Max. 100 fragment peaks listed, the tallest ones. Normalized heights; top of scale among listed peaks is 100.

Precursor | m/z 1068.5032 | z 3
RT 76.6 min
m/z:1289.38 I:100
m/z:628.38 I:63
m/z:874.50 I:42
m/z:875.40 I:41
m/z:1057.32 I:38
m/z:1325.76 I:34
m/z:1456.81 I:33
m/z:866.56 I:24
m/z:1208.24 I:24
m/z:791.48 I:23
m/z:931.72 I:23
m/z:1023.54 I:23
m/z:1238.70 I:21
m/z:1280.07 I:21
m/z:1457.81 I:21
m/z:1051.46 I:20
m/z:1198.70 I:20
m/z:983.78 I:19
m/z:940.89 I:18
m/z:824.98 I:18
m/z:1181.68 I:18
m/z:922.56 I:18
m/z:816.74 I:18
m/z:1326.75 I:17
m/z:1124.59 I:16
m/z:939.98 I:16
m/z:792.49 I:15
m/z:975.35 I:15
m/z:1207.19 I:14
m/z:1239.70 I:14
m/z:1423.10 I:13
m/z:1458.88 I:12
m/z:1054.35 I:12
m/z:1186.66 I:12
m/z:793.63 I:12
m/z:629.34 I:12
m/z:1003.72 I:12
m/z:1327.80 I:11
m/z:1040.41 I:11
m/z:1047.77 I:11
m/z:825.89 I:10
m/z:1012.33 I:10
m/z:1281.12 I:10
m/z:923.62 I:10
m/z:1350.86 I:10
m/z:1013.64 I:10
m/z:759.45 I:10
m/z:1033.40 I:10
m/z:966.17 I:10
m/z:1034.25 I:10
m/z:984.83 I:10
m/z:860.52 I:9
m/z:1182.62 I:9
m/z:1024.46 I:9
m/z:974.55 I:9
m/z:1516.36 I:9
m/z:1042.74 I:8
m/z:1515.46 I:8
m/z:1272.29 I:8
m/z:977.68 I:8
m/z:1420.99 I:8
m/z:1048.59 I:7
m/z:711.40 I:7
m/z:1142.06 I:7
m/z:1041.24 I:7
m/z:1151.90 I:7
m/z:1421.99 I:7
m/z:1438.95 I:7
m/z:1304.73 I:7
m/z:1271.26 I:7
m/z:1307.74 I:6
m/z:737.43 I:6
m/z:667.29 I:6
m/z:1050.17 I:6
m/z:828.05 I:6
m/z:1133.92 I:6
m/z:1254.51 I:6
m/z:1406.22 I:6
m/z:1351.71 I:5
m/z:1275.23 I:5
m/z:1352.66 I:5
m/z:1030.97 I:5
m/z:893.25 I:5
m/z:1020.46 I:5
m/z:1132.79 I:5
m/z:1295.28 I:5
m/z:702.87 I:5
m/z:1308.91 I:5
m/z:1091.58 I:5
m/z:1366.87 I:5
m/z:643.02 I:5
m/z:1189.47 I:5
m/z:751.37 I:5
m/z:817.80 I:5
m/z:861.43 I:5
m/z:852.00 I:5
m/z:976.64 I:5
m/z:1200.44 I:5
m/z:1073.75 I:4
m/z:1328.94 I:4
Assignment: C[Carbamidomethyl]DIDIRK[Carbamidomethyl]DLYANNVMSGGTTMYPGIADR
Confidence: 45%
Alternative assignments: C[Carbamidomethyl]DIDIRKD[Carbamidomethyl]LYANNVMSGGTTMYPGIADR - 15%; [Carbamidomethyl]-C[Carbamidomethyl]DIDIRKDLYANNVMSGGTTMYPGIADR - 10%; C[Carbamidomethyl]DID[Carbamidomethyl]IRKDLYANNVMSGGTTMYPGIADR - 5%; other - 25%
Same sequence; the site is what is uncertain.
Ion assignments (first sequence): y6 = 628.38 | y6+i = 629.34 | y7 = 791.48 | y7+i = 792.49 | b13^2 = 824.98 | b14^2 = 874.50 | y8 = 922.56 | y8+i = 923.62 | b15^2 = 939.98 | b16-18^2 = 974.55 | b16^2 = 983.78 | b17^2 = 1012.33 | y9 = 1023.54 | y9+i = 1024.46 | y20-18^2 = 1057.32 | y10 = 1124.59 | y11 = 1181.68 | y11+i = 1182.62 | b9 = 1186.66 | b21^2 or y22-18^2 = 1207.19 | y12 = 1238.70 | y12+i = 1239.70 | y13-18 = 1307.74 | y13-18+i = 1308.91 | y13 = 1325.76 | y13+i = 1326.75 | y24^2 = 1350.86 | y14 = 1456.81 | b27^2 = 1515.46

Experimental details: The sample is from Mus musculus. The digest was prepared with trypsin. For these measurements the instrument was LTQ Orbitrap Elite and fragmentation was done by CID. MS2 resolution: low (0.5 m/z tolerance).